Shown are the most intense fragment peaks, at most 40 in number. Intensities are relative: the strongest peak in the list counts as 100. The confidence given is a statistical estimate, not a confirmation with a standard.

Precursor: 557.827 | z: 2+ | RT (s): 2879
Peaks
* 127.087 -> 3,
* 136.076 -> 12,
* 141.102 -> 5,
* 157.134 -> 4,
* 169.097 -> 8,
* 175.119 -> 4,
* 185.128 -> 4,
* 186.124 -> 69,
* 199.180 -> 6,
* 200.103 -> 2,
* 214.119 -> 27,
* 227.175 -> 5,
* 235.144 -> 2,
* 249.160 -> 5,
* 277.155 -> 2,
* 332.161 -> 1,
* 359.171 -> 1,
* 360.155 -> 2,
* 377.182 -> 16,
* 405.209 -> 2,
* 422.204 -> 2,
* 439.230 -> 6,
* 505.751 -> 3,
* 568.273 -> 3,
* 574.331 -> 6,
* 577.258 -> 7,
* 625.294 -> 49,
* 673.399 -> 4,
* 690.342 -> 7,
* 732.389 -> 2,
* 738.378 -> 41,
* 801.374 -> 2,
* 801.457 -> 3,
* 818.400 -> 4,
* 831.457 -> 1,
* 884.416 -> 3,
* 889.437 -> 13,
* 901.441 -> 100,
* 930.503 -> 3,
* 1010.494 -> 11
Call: IAVVLSAEQGK
Posterior probability: 90%
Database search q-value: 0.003; Order not shown by the fragments: I1-A2, L5-K11
Ion assignments:
* 732.389 = y7
* 831.457 = y8 +V
* 185.128 = b2 +IA
* 186.124 = y2-H2O
* 157.134 = a2
Probably co-isolated: LLAQLGDTER [z=2] - y1 175.119, b2 227.175, y3 405.209, y5 577.258, y6 690.342, y7 818.400, y8 889.437

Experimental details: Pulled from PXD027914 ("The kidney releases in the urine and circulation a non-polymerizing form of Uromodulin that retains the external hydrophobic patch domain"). Sample conditions: organism: Homo sapiens; method: Orbitrap Fusion Lumos, trypsin digest, EThcD. Protease: trypsin. Fragmentation mode: HCD.